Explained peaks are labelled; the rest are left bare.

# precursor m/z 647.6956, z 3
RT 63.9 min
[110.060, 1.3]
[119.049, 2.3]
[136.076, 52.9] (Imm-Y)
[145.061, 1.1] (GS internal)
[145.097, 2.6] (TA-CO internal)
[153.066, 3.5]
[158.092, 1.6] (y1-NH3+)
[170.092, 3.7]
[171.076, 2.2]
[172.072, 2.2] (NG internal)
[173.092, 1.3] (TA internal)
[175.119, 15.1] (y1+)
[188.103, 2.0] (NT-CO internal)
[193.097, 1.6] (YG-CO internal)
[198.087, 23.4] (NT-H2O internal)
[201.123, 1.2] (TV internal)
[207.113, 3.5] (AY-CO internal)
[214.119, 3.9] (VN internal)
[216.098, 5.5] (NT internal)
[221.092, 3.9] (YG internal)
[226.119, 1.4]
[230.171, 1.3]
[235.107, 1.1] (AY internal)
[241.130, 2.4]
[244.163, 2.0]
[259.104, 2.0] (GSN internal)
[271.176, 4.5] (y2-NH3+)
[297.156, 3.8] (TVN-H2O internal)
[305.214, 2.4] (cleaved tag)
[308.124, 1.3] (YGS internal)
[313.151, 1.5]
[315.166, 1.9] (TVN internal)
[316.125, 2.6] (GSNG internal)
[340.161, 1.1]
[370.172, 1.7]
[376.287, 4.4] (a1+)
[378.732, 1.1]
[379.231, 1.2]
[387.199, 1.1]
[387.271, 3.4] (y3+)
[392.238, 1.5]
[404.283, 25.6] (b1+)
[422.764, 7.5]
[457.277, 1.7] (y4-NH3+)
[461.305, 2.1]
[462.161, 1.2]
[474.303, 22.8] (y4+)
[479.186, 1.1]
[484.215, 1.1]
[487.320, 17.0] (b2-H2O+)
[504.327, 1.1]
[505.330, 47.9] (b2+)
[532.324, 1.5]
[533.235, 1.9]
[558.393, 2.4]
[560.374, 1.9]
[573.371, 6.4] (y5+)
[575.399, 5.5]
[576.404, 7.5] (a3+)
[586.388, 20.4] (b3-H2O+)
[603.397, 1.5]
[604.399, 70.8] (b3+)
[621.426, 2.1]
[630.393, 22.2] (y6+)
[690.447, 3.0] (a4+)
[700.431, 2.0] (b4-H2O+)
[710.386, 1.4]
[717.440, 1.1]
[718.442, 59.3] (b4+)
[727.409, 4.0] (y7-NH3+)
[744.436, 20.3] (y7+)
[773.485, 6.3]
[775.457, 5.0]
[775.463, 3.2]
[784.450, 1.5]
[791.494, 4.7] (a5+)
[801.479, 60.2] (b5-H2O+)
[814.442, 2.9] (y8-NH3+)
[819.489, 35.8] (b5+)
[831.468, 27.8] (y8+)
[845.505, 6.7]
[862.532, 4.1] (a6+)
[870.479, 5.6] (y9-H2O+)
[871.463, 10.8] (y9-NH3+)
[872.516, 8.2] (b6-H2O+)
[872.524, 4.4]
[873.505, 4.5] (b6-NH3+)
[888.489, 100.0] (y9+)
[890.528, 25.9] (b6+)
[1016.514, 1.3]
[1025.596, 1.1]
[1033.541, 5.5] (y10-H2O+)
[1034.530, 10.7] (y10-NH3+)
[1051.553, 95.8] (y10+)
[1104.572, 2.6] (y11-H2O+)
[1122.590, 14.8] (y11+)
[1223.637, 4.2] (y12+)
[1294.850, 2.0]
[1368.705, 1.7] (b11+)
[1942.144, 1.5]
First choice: [TMTpro]-VTVNTAYGSNGVSVLR - 0.99
PTMs: a TMTpro tag on the N-terminus
Elemental formula: C78[13C]7H142N22[15N]2O27
Precursor mass error: -0.1 ppm
Explained intensity: 90%
Bonds covered: 14 of 15
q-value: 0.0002
Species: Rattus norvegicus
Stretches of unproven order: V14-L15

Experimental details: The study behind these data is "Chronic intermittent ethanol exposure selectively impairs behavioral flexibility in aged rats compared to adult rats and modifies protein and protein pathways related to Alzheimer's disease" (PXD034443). The specimen is from Rattus norvegicus. The sample: material: hippocampus; time: aged (70 weeks old at start); tmt mix: ethanol gavage and water gavage rats; fraction: 8. Proteins were subjected to digestion with trypsin. Instrument = Q Exactive HF.